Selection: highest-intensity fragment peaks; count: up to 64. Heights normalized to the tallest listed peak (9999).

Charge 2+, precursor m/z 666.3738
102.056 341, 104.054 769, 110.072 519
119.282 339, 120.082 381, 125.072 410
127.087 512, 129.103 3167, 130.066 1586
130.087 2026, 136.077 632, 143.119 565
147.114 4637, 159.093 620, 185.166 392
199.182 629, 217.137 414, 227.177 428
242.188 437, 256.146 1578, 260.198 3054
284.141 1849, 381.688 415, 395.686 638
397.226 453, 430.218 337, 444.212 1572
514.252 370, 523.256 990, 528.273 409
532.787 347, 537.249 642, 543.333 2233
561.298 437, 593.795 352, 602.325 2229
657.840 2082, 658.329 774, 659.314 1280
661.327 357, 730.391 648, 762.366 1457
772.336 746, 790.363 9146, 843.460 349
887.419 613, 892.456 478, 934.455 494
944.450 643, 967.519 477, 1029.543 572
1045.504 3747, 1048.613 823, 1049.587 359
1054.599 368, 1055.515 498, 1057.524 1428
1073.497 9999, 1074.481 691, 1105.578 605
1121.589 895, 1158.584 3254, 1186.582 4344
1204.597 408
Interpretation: IIFDIGGGIQNGK (probable)
Modifications: none
Elemental formula: C60H98N16O18
Bonds covered: 4 of 12
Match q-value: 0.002
Source protein: NADH:ubiquinone reductase (H+-translocating) (DEACI_0615, A0A8S0WF70)
Position in protein: 434-446
Order not fixed by the main ion series: F3-D4, G6-G12
Peak labels: F immonium 120.082, y1-H2O 129.103, y1-NH3 130.087, y1 147.114, a2 199.182, b2 227.177, y8 730.391, y9 843.460, y11 1105.578
Likely co-fragmented peptide: ELREMMPWLK [z=2] - y2 260.198, y4 543.333, b6 790.363, b7 887.419, y7 934.455, b8 1073.497, b9 1186.582

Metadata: Sample origin: Acididesulfobacillus acetoxydans. Recorded for this sample: strain: DSM 29876; material: cells; medium: anoxic basal medium with glycerol and yeast extract; time: mid-exponential phase; treatment: sulfate as electron acceptor (20 mM sulfate). Protease: trypsin. The mass spectrometer used was Orbitrap Exploris 480, with HCD as the fragmentation method.